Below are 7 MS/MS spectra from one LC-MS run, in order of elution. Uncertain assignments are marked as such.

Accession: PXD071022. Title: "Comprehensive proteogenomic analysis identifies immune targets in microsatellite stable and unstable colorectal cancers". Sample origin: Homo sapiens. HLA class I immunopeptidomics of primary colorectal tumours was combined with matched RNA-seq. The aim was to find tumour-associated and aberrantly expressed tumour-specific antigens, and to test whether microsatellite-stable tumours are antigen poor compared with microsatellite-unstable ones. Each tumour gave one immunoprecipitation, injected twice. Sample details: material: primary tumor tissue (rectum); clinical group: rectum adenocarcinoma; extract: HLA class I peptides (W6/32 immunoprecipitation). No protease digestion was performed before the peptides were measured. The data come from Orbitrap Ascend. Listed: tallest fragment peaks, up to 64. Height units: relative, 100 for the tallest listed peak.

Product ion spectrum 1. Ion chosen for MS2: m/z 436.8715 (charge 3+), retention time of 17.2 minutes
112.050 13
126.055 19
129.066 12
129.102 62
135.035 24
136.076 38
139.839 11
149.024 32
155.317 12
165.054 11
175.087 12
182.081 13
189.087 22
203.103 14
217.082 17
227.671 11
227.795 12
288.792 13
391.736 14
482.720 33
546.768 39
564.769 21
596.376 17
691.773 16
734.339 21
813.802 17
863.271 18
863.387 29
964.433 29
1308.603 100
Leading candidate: SEKTEMQRHY [98%]
Matched intensity: 48%; Order not fixed by the main ion series: S1-E2, M6-H9
Labelled peaks: {"136.08": "immonium Y", "182.08": "y1", "189.09": "a2", "217.08": "b2", "482.72": "y7++", "546.77": "y8++", "734.34": "y5", "863.39": "y6", "964.43": "y7", "1308.60": "parent"}

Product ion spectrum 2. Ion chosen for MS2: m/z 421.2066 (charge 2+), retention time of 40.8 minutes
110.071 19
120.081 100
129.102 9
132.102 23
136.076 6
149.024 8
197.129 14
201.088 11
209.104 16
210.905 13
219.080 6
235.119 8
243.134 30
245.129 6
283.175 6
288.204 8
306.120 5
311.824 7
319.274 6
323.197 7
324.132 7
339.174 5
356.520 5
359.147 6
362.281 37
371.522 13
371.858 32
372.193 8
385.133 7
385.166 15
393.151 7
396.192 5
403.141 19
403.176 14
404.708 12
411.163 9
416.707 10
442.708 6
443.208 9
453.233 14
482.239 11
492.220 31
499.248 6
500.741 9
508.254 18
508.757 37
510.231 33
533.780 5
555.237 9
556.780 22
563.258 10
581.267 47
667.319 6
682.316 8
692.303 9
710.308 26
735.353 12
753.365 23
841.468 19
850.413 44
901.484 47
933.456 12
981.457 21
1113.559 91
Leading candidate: HADSVAEL [95%]
Matched intensity: 26%; Order not fixed by the main ion series: H1-A2
Labelled peaks: {"110.07": "immonium H", "132.10": "y1", "209.10": "b2", "243.13": "y2-H2O", "306.12": "b3-H2O", "324.13": "b3", "393.15": "b4-H2O", "411.16": "b4", "482.24": "a5", "492.22": "b5-H2O", "510.23": "b5", "563.26": "b6-H2O", "581.27": "b6", "682.32": "a7", "692.30": "b7-H2O", "710.31": "b7"}

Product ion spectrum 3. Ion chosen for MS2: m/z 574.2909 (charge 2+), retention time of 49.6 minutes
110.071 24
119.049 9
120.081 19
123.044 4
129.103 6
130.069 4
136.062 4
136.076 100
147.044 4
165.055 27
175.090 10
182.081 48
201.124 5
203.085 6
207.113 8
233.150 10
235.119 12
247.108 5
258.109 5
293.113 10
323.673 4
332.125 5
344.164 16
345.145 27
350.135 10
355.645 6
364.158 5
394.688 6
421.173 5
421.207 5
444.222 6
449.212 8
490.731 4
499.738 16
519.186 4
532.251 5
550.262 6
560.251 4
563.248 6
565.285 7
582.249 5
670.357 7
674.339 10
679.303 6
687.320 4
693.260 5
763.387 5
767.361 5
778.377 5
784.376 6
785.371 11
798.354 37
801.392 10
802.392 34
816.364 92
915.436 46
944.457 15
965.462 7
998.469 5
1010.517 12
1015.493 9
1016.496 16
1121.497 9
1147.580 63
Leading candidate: no reliable match

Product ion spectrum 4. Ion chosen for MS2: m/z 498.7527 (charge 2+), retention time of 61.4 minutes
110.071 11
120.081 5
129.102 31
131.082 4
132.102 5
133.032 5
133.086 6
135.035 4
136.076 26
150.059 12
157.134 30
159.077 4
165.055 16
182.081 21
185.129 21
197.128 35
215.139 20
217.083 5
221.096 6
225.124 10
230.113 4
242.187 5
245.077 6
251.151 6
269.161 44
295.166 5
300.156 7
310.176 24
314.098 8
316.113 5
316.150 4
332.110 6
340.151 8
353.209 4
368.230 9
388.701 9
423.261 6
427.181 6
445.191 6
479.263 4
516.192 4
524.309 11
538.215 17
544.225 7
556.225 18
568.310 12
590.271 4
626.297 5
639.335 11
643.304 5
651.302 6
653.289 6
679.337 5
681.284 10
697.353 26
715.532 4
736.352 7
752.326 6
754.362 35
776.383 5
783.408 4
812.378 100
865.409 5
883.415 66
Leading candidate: LADEAEVHL [99%]
Matched intensity: 44%; Protein match: Growth arrest-specific protein 7 (GAS7, O60861); Order not fixed by the main ion series: A5-E6
Labelled peaks: {"110.07": "immonium H", "132.10": "y1", "157.13": "a2", "185.13": "b2", "217.08": "internal DE-CO", "245.08": "internal DE", "251.15": "y2-H2O", "269.16": "y2", "300.16": "b3", "316.11": "internal ADE", "368.23": "y3", "479.26": "y4-H2O", "568.31": "y5", "679.34": "y6-H2O", "697.35": "y6", "812.38": "y7", "865.41": "b8", "883.42": "y8"}

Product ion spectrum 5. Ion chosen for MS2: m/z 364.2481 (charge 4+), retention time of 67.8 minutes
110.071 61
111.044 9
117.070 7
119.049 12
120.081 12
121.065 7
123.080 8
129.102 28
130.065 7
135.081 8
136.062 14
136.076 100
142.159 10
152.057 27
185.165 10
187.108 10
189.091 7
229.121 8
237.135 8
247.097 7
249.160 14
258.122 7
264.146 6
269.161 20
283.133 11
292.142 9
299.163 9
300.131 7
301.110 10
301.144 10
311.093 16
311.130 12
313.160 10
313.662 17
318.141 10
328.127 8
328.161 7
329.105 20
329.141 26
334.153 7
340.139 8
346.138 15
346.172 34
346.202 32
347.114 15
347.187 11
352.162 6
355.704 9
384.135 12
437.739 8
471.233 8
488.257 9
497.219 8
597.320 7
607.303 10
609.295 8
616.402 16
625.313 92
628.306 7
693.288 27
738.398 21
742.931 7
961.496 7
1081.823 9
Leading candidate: unidentified

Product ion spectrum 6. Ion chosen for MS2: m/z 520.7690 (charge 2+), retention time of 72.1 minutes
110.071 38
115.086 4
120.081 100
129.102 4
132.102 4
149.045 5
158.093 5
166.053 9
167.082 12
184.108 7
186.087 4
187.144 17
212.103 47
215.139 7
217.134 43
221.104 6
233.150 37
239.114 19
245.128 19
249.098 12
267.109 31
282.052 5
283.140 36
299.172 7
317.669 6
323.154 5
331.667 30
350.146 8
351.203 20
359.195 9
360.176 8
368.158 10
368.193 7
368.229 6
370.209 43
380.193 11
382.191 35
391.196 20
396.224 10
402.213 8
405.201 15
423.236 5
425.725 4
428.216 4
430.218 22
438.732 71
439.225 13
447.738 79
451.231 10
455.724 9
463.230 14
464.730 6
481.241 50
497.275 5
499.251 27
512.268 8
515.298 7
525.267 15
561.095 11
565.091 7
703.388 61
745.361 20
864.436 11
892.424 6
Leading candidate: not identified

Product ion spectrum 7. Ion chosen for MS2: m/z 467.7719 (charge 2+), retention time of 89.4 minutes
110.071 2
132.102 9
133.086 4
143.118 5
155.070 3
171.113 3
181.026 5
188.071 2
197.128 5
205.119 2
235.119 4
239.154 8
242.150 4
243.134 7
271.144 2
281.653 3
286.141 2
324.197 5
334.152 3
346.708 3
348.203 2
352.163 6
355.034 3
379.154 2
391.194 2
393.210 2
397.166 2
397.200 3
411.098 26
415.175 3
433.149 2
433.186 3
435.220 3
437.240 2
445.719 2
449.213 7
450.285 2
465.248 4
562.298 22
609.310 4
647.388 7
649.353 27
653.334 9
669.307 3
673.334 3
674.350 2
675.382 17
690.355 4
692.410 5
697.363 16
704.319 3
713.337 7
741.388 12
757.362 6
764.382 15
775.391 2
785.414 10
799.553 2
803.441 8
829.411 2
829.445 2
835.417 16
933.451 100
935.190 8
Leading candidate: unknown